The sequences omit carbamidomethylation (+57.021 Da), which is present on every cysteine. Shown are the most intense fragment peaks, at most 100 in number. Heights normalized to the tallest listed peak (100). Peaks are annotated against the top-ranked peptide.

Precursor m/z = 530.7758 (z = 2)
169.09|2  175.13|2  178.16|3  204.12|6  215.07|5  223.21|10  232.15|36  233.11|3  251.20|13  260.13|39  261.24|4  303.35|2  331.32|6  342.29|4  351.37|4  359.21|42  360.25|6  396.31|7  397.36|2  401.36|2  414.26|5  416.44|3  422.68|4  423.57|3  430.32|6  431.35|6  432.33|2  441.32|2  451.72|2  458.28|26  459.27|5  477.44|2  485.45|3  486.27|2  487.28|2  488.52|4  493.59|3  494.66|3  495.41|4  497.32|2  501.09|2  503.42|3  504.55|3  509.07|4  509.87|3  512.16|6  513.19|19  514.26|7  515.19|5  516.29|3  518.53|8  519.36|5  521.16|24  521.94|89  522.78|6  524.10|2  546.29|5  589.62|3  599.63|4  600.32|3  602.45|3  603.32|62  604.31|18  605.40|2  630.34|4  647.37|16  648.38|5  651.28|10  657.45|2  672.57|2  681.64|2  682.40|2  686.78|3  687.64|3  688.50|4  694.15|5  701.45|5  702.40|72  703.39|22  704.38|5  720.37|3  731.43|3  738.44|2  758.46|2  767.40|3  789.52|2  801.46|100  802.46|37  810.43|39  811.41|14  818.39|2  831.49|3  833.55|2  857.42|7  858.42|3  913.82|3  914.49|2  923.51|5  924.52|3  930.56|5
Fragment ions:
ion	m/z
y9	801.46
parent-H2O++	521.94
y8	702.40
y7	603.32
b3	359.21
b2	260.13
y9 M+1	802.46
a2	232.15
b4	458.28
y8 M+1	703.39
y7 M+1	604.31
b9	857.42
y5	431.35
a4	430.32
b3 M+1	360.25
y2	204.12
b4 M+1	459.27
y6	546.29
y5-NH3	414.26
b6	630.34
b9 M+1	858.42
b8	758.46
b5-H2O	497.32
y5 M+1	432.33
b10	914.49
Best candidate: CVVVGDGAVGK
Estimated confidence: likely
Alternatives: CVVVGDAGVGK [long shot]

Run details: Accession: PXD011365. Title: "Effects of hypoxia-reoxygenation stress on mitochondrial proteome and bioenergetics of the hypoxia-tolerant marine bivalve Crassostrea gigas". The sample originates from Magallana gigas. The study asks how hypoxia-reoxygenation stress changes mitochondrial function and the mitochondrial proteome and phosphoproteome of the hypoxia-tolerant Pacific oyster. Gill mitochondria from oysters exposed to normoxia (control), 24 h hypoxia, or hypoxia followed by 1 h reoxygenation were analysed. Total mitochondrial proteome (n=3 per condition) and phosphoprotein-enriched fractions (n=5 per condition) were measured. Conditions of this sample: material: gill mitochondria; extract: phosphoprotein-enriched mitochondrial proteins. Protease: trypsin. Expect fragment mass errors of up to 0.5 m/z.